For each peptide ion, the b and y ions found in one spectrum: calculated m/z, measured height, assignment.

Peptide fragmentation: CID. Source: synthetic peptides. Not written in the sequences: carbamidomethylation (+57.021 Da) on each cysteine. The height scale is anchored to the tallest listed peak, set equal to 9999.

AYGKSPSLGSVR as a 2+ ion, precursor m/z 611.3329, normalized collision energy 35
175.119/50 (y1)
235.108/286 (b2)
274.187/93 (y2)
292.129/173 (b3)
346.174/19 (b7^2+)
358.208/111 (y7^2+)
361.219/117 (y3)
401.725/141 (y8^2+)
418.241/597 (y4)
420.224/1324 (b4)
431.227/6 (b9^2+)
465.772/829 (y9^2+)
474.743/44 (b10^2+)
494.283/2907 (y10^2+)
507.256/2710 (b5)
524.277/66 (b11^2+)
531.325/272 (y5)
575.814/1189 (y11^2+)
604.309/82 (b6)
618.357/265 (y6)
691.341/63 (b7)
715.410/9691 (y7)
802.442/9999 (y8)
804.425/333 (b8)
861.446/74 (b9)
930.537/318 (y9)
948.479/84 (b10)
987.558/1321 (y10)
1047.547/170 (b11)
1150.621/10 (y11)

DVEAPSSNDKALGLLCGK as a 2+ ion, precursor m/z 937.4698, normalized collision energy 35
344.145/687 (b3)
364.165/1174 (y3)
415.182/374 (b4)
477.249/1361 (y4)
480.289/15 (y9^2+)
512.235/73 (b5)
537.802/39 (y10^2+)
557.754/53 (b11^2+)
590.333/427 (y5)
599.267/78 (b6)
614.296/41 (b12^2+)
638.340/330 (y12^2+)
642.807/74 (b13^2+)
647.354/2469 (y6)
681.856/454 (y13^2+)
686.299/208 (b7)
699.349/121 (b14^2+)
730.382/9999 (y14^2+)
760.439/1506 (y7)
765.901/7890 (y15^2+)
800.342/153 (b8)
830.422/2158 (y16^2+)
831.476/1717 (y8)
835.906/133 (b16^2+)
864.417/47 (b17^2+)
879.956/3833 (y17^2+)
915.369/372 (b9)
959.571/2049 (y9)
1043.464/143 (b10)
1074.598/688 (y10)
1114.501/633 (b11)
1188.641/596 (y11)
1227.585/1450 (b12)
1275.673/667 (y12)
1284.607/298 (b13)
1362.705/705 (y13)
1397.691/662 (b14)
1459.757/5170 (y14)
1510.775/615 (b15)
1530.794/372 (y15)
1659.837/69 (y16)
1670.805/212 (b16)
1727.827/71 (b17)

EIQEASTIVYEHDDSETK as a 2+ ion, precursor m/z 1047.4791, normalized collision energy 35
371.193/250 (b3)
377.203/135 (y3)
464.235/1285 (y4)
500.235/358 (b4)
571.272/793 (b5)
579.262/821 (y5)
658.304/301 (b6)
668.307/253 (y11^2+)
694.289/1319 (y6)
718.831/63 (y12^2+)
759.352/554 (b7)
762.347/84 (y13^2+)
831.348/2986 (y7)
862.386/941 (y15^2+)
872.436/861 (b8)
923.903/26 (b16^2+)
926.416/1305 (y16^2+)
960.391/3120 (y8)
971.504/1058 (b9)
1123.454/9345 (y9)
1134.568/241 (b10)
1222.522/9999 (y10)
1263.610/340 (b11)
1335.606/3054 (y11)
1400.669/613 (b12)
1436.654/2224 (y12)
1515.696/891 (b13)
1523.686/3776 (y13)
1594.723/1758 (y14)
1630.723/1267 (b14)
1846.798/944 (b16)